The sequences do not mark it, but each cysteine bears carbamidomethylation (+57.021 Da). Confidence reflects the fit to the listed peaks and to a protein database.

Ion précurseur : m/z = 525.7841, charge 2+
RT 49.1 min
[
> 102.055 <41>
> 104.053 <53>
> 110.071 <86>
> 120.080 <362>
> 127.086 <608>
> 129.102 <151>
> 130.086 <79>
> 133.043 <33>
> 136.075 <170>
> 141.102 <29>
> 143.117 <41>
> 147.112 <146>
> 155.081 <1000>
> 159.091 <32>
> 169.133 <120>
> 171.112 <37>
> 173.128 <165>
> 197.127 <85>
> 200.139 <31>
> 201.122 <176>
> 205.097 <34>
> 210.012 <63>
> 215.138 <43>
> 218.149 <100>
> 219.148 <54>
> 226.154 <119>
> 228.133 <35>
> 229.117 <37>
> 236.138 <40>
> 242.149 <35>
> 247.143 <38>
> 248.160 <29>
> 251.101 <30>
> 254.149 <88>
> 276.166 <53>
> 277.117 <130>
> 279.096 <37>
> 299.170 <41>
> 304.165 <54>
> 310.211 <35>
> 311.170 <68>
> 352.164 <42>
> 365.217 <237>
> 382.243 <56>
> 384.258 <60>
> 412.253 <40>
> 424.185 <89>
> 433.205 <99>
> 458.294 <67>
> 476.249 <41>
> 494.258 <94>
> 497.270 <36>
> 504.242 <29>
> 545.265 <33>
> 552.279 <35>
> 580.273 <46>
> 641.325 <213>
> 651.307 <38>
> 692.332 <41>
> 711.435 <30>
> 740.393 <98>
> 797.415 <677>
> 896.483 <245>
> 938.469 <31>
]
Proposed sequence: GPVGVFEFAK
Confidence: secure, 99%
Modifications: none; Molecular formula: C51H75N11O13; Monoisotopic mass: 1049.5546 Da; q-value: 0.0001; From protein: Phosphoglycerate kinase (LOC116299999, A0A6P8IBD6); Location: 336-345; Termini: one end was not made by the enzyme; Order taken from the database: none
Labelled peaks:
147.112 y(1)
218.149 y(2)
365.217 y(3)
494.258 y(4)
641.325 y(5)
740.393 y(6)
797.415 y(7)
896.483 y(8)
497.270 y(9)^2
155.081 b(2)
254.149 b(3)
311.170 b(4)
129.102 y(1)-H2O
130.086 y(1)-NH3
200.139 y(2)-H2O
201.122 y(2)-NH3
476.249 y(4)-H2O
236.138 b(3)-H2O
127.086 a(2)
226.154 a(3)
169.133 internal-PV-CO
197.127 internal-PV
219.148 internal-VF-CO
247.143 internal-VF
277.117 internal-FE
304.165 internal-GVF
424.185 internal-FEF
433.205 internal-GVFE
102.055 imm E
120.080 imm F

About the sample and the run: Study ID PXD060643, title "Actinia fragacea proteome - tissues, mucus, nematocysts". This sample is of Actinia fragacea origin. Conditions of this sample: extract: SDT buffer protein extract, trypsin digest. Proteins were subjected to digestion with trypsin. Tandem mass spectra were obtained on Q Exactive HF by means of HCD fragmentation.